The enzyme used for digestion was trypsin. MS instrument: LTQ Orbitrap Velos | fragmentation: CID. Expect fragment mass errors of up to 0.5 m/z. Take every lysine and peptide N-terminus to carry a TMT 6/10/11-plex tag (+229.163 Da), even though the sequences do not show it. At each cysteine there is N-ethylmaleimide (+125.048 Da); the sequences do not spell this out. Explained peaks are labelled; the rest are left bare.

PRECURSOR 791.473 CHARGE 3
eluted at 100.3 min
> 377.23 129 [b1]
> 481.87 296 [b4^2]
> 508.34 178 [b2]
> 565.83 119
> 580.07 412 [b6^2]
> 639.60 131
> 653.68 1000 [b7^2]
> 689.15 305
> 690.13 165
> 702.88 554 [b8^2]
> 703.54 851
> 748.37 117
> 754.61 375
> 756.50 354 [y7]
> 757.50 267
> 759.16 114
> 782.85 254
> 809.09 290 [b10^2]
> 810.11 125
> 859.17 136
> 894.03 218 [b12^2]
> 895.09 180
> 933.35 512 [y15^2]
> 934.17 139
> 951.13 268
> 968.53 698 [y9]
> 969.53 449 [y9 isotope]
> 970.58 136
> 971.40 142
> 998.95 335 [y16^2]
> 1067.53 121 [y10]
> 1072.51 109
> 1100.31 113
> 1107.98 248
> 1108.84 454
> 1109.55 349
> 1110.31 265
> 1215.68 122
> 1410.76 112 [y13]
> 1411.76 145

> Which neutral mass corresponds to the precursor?
2371.397 Da [(m/z − 1.00728) × 3].

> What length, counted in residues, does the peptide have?
Residue count: 17.

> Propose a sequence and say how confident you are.
FMPKPVFVPDVALIANR (confident, 99%)